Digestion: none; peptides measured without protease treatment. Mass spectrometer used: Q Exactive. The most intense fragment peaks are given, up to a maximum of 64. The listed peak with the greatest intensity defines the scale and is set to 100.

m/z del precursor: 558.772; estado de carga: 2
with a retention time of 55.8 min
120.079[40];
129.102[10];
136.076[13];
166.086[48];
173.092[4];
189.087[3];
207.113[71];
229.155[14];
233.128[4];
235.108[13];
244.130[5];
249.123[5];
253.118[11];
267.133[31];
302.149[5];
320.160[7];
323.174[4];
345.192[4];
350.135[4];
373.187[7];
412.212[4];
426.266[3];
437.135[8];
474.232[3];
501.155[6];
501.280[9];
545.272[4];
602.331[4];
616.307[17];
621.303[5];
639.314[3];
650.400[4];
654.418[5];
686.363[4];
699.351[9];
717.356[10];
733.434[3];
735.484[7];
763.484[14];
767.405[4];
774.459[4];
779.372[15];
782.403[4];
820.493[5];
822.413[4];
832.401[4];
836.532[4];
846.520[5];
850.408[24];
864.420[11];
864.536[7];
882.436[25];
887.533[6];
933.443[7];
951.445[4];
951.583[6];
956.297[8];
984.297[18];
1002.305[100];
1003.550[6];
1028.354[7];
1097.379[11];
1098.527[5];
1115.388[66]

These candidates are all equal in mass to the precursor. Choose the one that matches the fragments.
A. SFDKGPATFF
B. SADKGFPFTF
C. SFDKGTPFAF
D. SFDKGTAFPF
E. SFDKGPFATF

Best fit: E

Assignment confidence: 0.99
Assigned peaks:
* 120.08 = imm. F
* 166.09 = y1
* 173.09 = internal AT
* 207.11 = a2
* 235.11 = b2
* 244.13 = internal DK
* 249.12 = y2-18
* 267.13 = y2
* 302.15 = internal GPF
* 320.16 = y3-18
* 350.14 = b3
* 373.19 = internal GPFA
* 621.30 = y6-18
* 639.31 = y6
* 767.41 = y7
* 779.37 = b7
* 822.41 = a8
* 832.40 = b8-18
* 850.41 = b8
* 864.42 = y8-18
* 882.44 = y8
* 933.44 = b9-18